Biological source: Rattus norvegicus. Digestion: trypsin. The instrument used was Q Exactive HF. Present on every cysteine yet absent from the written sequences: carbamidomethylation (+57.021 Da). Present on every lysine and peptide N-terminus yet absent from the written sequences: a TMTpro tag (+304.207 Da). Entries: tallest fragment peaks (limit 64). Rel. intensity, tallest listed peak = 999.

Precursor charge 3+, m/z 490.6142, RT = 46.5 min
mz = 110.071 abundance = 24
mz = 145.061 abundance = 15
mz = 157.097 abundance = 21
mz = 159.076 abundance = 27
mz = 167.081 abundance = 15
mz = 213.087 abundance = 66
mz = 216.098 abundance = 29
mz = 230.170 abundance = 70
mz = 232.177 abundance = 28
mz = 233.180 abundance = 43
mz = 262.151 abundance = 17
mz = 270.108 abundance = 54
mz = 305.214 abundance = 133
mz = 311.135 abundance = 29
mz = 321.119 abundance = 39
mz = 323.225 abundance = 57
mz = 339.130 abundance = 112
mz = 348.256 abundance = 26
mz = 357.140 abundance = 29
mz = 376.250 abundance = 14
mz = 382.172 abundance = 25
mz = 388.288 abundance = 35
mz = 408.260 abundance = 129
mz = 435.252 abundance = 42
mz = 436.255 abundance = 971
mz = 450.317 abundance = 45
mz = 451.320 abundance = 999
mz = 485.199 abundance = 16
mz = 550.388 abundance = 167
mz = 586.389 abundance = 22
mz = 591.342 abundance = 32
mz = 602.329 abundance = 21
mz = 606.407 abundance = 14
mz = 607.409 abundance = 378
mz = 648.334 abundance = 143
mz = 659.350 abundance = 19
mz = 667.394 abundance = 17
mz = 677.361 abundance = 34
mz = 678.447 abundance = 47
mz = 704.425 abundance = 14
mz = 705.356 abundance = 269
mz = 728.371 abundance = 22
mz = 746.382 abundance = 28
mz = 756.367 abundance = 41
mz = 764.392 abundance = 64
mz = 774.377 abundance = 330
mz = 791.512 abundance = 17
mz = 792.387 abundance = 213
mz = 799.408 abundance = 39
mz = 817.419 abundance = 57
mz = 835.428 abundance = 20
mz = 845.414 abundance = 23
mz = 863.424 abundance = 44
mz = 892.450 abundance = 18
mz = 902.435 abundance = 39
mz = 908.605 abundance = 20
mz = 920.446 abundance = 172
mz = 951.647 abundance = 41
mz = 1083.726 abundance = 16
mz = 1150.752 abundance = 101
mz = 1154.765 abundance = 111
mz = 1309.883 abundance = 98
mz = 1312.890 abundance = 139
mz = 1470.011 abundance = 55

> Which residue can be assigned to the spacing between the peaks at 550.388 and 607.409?
Spacing 57.021 -> glycine (G), residue mass 57.021.

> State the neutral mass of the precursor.
1468.821 Da [(m/z − 1.00728) × 3].

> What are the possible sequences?
MPN[Deamidated]GSAGVK [98%]

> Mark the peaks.
451.320 is y1 +K | 550.388 is y2 +V | 607.409 is y3 +G | 678.447 is y4 +A | 436.255 is b1 +M | 648.334 is b3 +PN[Deamidated] | 705.356 is b4 +G | 792.387 is b5 +S | 863.424 is b6 +A | 920.446 is b7 +G | 774.377 is b5-H2O | 845.414 is b6-H2O | 902.435 is b7-H2O | 408.260 is a1 | 677.361 is a4 | 764.392 is a5 | 835.428 is a6 | 892.450 is a7 | 145.061 is internal GS | 157.097 is internal GV | 159.076 is internal SA | 213.087 is internal PN[Deamidated] | 216.098 is internal GSA | 270.108 is internal PN[Deamidated]G | 357.140 is internal PN[Deamidated]GS | 485.199 is internal PN[Deamidated]GSAG | 305.214 is whole tag